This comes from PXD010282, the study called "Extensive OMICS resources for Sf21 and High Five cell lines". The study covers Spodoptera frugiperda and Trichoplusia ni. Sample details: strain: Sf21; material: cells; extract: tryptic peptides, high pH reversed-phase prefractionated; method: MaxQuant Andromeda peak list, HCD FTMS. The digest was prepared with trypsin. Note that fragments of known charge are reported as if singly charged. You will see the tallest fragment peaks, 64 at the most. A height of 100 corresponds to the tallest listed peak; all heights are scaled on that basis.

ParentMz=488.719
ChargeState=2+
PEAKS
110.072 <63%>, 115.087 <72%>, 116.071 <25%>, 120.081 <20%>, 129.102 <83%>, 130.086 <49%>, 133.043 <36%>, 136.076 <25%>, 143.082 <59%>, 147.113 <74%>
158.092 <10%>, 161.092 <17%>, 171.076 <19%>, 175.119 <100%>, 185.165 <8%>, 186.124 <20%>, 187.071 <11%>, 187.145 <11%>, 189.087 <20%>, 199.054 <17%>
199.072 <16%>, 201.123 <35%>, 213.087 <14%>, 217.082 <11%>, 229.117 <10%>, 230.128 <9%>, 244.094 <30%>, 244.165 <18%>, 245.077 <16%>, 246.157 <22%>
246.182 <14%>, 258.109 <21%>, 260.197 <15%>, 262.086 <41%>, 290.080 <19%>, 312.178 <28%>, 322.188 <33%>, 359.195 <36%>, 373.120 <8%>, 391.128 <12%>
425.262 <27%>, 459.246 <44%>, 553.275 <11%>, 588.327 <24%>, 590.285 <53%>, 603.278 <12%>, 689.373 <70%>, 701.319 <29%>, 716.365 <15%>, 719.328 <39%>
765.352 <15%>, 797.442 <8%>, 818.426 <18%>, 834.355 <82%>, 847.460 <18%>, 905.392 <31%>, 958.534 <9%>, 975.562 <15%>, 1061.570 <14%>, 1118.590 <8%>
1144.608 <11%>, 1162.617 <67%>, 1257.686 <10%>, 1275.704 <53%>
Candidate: AADEMHFR
Probability: 99%
Mods: none
Chemical formula: C41H61N13O13S
Intensity explained: 36%
Cleavages seen: 7 of 7
From protein: Protein FMC1 homolog (SFRICE_006685, A0A2H1WIH6)
Organism: Spodoptera frugiperda
Order taken from the database: none
Labelled peaks:
175.119,y1
322.188,y2
459.246,y3
590.285,y4
719.328,y5
834.355,y6
905.392,y7
143.082,b2
258.109,b3
158.092,y1-NH3
701.319,y5-H2O
115.087,a2
110.072,imm. H
120.081,imm. F